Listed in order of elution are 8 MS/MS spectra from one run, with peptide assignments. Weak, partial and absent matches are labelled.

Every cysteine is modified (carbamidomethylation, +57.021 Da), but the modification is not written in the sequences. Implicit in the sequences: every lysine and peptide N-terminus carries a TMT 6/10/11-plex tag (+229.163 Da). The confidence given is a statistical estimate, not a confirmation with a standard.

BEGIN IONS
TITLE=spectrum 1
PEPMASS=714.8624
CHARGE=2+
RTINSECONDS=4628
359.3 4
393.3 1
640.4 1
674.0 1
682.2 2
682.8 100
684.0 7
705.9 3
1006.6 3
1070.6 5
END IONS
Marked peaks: {"359.3": "y3", "393.3": "b1", "705.9": "p-H2O++", "1070.6": "b7"}
Best candidate: YVQM(+15.99)GMDIAR - 35%; alternatively YVQMGM(+15.99)DIAR - 25%

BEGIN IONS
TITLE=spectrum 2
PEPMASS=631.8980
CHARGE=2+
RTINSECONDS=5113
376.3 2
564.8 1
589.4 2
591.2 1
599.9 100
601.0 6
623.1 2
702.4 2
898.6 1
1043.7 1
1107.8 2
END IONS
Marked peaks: {"376.3": "y1", "589.4": "y3", "623.1": "p-H2O++"}
Best candidate: AM(+15.99)ILNVK - 90%
Modified residues: oxidation on M2
Formula: C51[13C]8H105N11[15N]2O14S
Calculated monoisotopic mass: 1261.7834 Da
Precursor mass error: -1.5 ppm
Bond coverage: 2 of 6
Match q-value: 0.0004
From protein: Acetyl-CoA synthetase (PAPYR_6378, A0ABQ8UIG0)
Protein positions: 28-34
Species: Paratrimastix pyriformis

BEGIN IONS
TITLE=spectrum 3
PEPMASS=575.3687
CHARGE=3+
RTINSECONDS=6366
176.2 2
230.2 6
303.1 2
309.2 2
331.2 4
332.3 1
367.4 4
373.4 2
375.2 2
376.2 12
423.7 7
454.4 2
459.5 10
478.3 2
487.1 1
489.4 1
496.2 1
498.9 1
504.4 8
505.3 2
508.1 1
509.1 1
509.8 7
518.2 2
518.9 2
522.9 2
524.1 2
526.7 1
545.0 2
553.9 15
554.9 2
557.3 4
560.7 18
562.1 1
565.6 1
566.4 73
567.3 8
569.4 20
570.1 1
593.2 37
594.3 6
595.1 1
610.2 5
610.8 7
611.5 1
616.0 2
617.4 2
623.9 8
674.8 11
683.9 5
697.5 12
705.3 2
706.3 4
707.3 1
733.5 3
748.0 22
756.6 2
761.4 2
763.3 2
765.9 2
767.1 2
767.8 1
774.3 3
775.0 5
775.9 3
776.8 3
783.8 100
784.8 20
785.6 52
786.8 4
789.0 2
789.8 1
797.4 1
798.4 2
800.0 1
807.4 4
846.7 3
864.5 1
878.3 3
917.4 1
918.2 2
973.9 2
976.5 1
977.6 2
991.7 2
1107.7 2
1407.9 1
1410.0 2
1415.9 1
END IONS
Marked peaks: {"331.2": "b1", "367.4": "y2++", "376.2": "y1", "423.7": "y3++", "459.5": "y4++", "478.3": "b2", "509.8": "y5++", "566.4": "y6++", "569.4": "p-H2O+++", "593.2": "b3", "594.3": "b3 M+1", "623.9": "y7++", "674.8": "b8++", "697.5": "y8++", "706.3": "b4", "707.3": "b4 M+1", "733.5": "y2", "807.4": "b5", "846.7": "y3", "878.3": "b6"}
Best candidate: TFDLTALKK - 99%
Modified residues: only the fixed ones
Formula: C72[13C]12H141N14[15N]3O20
Calculated monoisotopic mass: 1723.0852 Da
Precursor mass error: -0.6 ppm
Bond coverage: 8 of 8
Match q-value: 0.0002
From protein: Autophagy-related protein 27 (PAPYR_4120, A0ABQ8UKJ7)
Protein positions: 28-36
Species: Paratrimastix pyriformis

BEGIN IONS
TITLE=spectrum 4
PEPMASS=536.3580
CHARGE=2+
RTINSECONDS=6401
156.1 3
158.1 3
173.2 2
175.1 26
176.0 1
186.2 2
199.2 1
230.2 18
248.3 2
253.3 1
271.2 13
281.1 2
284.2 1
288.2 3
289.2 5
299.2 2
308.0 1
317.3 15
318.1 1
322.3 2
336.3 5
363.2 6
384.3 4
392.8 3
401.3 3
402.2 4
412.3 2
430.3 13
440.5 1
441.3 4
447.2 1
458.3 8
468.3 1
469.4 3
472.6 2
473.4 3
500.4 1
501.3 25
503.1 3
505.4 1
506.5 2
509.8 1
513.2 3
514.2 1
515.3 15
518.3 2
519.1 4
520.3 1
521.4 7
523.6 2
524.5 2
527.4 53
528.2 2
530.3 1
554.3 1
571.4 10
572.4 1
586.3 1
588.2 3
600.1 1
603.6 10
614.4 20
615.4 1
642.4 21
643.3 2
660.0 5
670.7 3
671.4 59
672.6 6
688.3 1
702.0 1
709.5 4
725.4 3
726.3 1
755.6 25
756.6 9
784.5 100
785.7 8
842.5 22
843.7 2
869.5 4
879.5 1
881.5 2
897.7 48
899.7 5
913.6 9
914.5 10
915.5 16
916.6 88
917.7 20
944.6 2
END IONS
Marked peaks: {"158.1": "y1-NH3", "175.1": "y1", "271.2": "y2-NH3", "288.2": "y2", "289.2": "a1", "317.3": "b1", "384.3": "y3-NH3", "401.3": "y3", "412.3": "b2-H2O", "430.3": "b2", "441.3": "y4-NH3", "458.3": "y4", "473.4": "a3", "501.3": "b3", "527.4": "p-H2O++", "571.4": "y5", "572.4": "y5 M+1", "614.4": "b4", "615.4": "b4 M+1", "642.4": "y6", "643.3": "y6 M+1", "671.4": "b5", "672.6": "b5 M+1", "755.6": "y7", "756.6": "y7 M+1", "784.5": "b6", "897.7": "b7"}
Best candidate: SLALGLIR - 99%
Modified residues: only the fixed ones
Formula: C46[13C]4H91N12[15N]O12
Calculated monoisotopic mass: 1070.7015 Da
Precursor mass error: -0.0 ppm
Bond coverage: 7 of 7
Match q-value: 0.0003
From protein: 26S proteasome non-ATPase regulatory subunit 13 A (PAPYR_327, A0ABQ8UW10)
Protein positions: 312-319
Species: Paratrimastix pyriformis

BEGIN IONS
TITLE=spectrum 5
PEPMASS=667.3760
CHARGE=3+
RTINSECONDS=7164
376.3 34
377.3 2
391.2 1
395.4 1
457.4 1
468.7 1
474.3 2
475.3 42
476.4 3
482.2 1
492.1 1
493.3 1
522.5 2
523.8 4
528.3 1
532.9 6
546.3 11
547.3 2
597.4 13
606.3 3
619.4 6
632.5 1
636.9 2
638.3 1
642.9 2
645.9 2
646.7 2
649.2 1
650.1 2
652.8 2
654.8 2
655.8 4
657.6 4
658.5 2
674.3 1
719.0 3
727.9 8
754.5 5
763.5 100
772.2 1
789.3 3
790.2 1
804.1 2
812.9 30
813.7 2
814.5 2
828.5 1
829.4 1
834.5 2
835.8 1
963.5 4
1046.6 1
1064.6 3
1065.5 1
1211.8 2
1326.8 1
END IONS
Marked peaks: {"376.3": "y1", "377.3": "y1 M+1", "475.3": "y2", "476.4": "y2 M+1", "523.8": "b7-H2O++", "532.9": "b7++", "546.3": "y3", "547.3": "y3 M+1", "597.4": "b8-H2O++", "606.3": "b8++", "619.4": "b3", "654.8": "b9-H2O++", "719.0": "b10-H2O++", "727.9": "b10++", "754.5": "b11-H2O++", "763.5": "b11++", "789.3": "y5", "790.2": "y5 M+1", "804.1": "b12-H2O++", "812.9": "b12++", "834.5": "b5", "963.5": "b6", "1064.6": "b7", "1065.5": "b7 M+1"}
Best candidate: LYISQETFDQAVK - 99%
Modified residues: only the fixed ones
Formula: C86[13C]8H148N18[15N]2O27
Calculated monoisotopic mass: 1999.1032 Da
Precursor mass error: +1.5 ppm
Bond coverage: 8 of 12
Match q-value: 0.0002
From protein: Uncharacterized protein (PAPYR_4159, A0ABQ8UP12)
Protein positions: 11-23
Species: Paratrimastix pyriformis

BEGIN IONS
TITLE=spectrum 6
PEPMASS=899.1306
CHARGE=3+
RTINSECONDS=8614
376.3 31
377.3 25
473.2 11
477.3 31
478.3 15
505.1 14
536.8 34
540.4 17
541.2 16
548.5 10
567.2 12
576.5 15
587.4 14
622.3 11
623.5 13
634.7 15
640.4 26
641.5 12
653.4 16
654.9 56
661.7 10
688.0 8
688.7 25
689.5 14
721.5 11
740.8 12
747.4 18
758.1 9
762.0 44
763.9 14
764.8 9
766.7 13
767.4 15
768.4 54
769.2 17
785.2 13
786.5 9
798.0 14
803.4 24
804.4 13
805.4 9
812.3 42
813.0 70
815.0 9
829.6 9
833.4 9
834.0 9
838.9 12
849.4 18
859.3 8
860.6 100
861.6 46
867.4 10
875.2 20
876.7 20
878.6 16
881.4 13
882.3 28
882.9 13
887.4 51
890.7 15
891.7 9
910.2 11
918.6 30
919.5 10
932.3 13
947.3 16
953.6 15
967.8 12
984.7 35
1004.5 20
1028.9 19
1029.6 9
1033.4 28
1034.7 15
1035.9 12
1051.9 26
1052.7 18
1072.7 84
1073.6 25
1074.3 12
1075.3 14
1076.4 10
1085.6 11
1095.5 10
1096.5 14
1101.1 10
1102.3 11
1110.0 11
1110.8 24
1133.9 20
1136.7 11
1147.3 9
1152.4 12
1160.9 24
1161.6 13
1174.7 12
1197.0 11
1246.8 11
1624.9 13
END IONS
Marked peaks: {"376.3": "y1", "477.3": "y2", "622.3": "y3-H2O", "640.4": "y3", "641.5": "y3 M+1", "747.4": "b5", "767.4": "b12++", "803.4": "y4", "804.4": "y4 M+1", "860.6": "b6", "861.6": "b6 M+1", "882.9": "b14++", "918.6": "y13++", "932.3": "y5", "1110.0": "b17++"}
Best candidate: AIGYIIPLM(+15.99)DAECAEYYTK - 99%
Modified residues: oxidation on M9
Formula: C117[13C]8H193N23[15N]2O36S2
Calculated monoisotopic mass: 2694.3691 Da
Precursor mass error: +0.3 ppm
Bond coverage: 8 of 18
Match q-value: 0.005
From protein: Splicing factor 3B subunit 1 (PAPYR_8984, A0ABQ8UEZ7)
Protein positions: 289-307
Species: Paratrimastix pyriformis

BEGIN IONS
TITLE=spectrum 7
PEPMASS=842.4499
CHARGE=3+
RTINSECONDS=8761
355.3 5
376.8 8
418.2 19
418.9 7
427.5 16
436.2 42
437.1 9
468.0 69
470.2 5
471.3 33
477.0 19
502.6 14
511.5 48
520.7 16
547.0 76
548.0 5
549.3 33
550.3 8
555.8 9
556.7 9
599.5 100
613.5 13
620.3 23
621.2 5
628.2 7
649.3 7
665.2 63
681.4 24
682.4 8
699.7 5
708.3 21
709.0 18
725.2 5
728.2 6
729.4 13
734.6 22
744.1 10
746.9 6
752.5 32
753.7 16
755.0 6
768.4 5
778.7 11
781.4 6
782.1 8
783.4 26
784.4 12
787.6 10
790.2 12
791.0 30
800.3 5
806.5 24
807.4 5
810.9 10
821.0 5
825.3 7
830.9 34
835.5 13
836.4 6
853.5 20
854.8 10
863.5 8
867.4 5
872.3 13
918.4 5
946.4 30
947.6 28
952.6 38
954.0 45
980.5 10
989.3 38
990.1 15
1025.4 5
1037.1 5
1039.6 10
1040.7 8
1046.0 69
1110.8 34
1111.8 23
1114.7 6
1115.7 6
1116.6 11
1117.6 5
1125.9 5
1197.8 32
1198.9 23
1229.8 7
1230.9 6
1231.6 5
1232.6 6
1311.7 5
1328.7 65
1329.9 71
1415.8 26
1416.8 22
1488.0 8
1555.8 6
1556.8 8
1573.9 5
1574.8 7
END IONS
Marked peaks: {"376.8": "b6++", "418.2": "y3-H2O", "427.5": "b7++", "436.2": "y3", "437.1": "y3 M+1", "471.3": "b3", "477.0": "b8++", "549.3": "y4", "555.8": "b10++", "599.5": "b11++", "620.3": "y5", "621.2": "y5 M+1", "665.2": "y11++", "681.4": "b5", "682.4": "b5 M+1", "708.3": "y12++", "744.1": "y13++", "752.5": "b6", "753.7": "b6 M+1", "783.4": "y6", "784.4": "y6 M+1", "787.6": "y14++", "835.5": "b7-H2O", "836.4": "b7-H2O M+1", "853.5": "b7", "872.3": "b16++", "946.4": "y7", "952.6": "b8", "954.0": "b17++", "989.3": "b18++", "1039.6": "b9", "1040.7": "b9 M+1", "1046.0": "b19++", "1110.8": "b10", "1111.8": "b10 M+1", "1116.6": "y9", "1117.6": "y9 M+1", "1197.8": "b11", "1198.9": "b11 M+1", "1231.6": "y10", "1328.7": "y11", "1415.8": "y12", "1416.8": "y12 M+1", "1555.8": "y14-H2O", "1573.9": "y14"}
Best candidate: LGAPLATVSASPDGIYYALCTR - 99%
Modified residues: only the fixed ones
Formula: C110[13C]4H182N27[15N]O34S
Calculated monoisotopic mass: 2524.3199 Da
Precursor mass error: +3.2 ppm
Bond coverage: 15 of 21
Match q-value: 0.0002
From protein: WD40 repeat protein (PAPYR_3362, A0ABQ8UMF2)
Protein positions: 313-334
Species: Paratrimastix pyriformis

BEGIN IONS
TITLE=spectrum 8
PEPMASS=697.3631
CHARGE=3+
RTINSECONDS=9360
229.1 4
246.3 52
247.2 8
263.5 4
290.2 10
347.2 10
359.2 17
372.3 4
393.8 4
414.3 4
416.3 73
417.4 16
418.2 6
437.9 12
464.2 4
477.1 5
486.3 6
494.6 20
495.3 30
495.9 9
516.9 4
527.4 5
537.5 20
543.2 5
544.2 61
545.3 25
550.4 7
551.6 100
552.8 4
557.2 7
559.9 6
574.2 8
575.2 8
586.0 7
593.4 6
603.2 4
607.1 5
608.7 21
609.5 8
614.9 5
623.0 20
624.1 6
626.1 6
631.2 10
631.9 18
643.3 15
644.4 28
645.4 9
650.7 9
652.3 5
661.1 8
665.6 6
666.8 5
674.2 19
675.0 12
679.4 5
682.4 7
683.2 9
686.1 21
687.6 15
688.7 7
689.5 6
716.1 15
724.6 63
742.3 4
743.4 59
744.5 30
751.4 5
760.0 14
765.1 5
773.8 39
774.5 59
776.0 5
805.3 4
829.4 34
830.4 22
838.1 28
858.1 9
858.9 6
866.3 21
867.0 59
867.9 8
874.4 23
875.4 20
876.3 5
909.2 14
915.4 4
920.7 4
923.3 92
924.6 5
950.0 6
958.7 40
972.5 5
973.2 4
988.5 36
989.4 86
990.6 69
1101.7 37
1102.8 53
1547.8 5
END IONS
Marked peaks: {"229.1": "y2-NH3", "246.3": "y2", "359.2": "y3", "416.3": "y4 or b1", "437.9": "b5++", "495.3": "y9++", "527.4": "y5-NH3", "544.2": "y5", "545.3": "y5 M+1", "551.6": "y10++", "608.7": "y11++", "631.2": "b8++", "643.3": "y6", "644.4": "b3", "645.4": "b3 M+1", "674.2": "y12++", "682.4": "y7-H2O", "724.6": "b10++", "743.4": "b4", "744.5": "b4 M+1", "765.1": "b11-H2O++", "773.8": "b11++", "829.4": "y8", "830.4": "y8 M+1", "838.1": "y15++ or b12++", "866.3": "b13++", "874.4": "b5", "923.3": "b14++", "958.7": "b15++", "988.5": "b6", "989.4": "y9", "990.6": "y9 M+1", "1101.7": "b7", "1102.8": "y10"}
Best candidate: WDLVMNICEGVQGIAR - 99%
Modified residues: only the fixed ones
Formula: C88[13C]4H149N24[15N]O26S2
Calculated monoisotopic mass: 2089.0652 Da
Precursor mass error: +1.1 ppm
Bond coverage: 11 of 15
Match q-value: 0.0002
From protein: D-alanine--D-alanine ligase (PAPYR_10366, A0ABQ8U680)
Protein positions: 663-678
Species: Paratrimastix pyriformis

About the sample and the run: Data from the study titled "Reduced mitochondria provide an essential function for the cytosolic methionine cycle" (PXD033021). Derived from Paratrimastix pyriformis. The sample: material: cells; tmt channels: differential centrifugation subcellular fractions (LOPIT). Proteins were cut into peptides with trypsin. Note that the data were acquired on Orbitrap Fusion with CID fragmentation. Fragments were measured at unit resolution, so match them within 0.5 m/z.